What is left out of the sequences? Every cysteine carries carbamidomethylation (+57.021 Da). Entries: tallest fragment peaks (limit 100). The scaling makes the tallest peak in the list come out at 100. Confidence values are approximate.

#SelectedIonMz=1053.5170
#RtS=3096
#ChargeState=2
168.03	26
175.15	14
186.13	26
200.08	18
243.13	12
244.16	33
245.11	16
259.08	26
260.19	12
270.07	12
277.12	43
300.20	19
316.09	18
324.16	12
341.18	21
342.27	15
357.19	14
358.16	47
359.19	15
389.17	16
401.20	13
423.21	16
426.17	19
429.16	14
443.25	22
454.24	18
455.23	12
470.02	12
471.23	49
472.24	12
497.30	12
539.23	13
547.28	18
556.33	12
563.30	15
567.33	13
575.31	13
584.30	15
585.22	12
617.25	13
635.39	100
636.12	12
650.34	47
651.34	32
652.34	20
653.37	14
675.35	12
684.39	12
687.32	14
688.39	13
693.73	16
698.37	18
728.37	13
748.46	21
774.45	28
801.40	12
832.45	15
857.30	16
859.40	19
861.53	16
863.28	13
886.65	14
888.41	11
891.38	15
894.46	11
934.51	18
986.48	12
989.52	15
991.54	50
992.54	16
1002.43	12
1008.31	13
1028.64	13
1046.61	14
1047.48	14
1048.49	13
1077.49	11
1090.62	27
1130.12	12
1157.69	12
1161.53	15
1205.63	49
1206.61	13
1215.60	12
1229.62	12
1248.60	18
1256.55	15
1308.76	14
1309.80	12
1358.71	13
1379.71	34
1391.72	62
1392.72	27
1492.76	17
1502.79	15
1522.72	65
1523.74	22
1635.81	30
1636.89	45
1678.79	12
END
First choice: NEGGIIMWDVGGEIPDYIK, probability 0.99
Mass error: +2.6 ppm | Backbone bonds with an ion: 14 of 18 | Protein: aspartate-semialdehyde dehydrogenase (Nmar_1586, A9A604) | Location: 51-69 | Measured neutral mass: 2105.019 Da
Assignments:
244.16	b2
260.19	y2
341.18	b4-17
358.16	b4
359.19	b4 M+1
423.21	y3
443.25	a5
454.24	b5-17
471.23	b5
472.24	b5 M+1
556.33	a6
567.33	b6-17
584.30	b6
635.39	y5
687.32	a7 or y12-18^2
698.37	b7-17
748.46	y6
934.51	y8
991.54	y9
992.54	y9 M+1
1090.62	y10
1205.63	y11
1206.61	y11 M+1
1229.62	b12
1358.71	b13
1391.72	y12
1392.72	y12 M+1
1522.72	y13
1523.74	y13 M+1
1635.81	y14

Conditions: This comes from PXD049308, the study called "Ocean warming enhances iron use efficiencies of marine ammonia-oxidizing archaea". The sample was obtained from Nitrosopumilus maritimus SCM1. Digestion enzyme: trypsin. Run on Orbitrap Fusion. Fragment masses are of low resolution, good to about 0.5 m/z.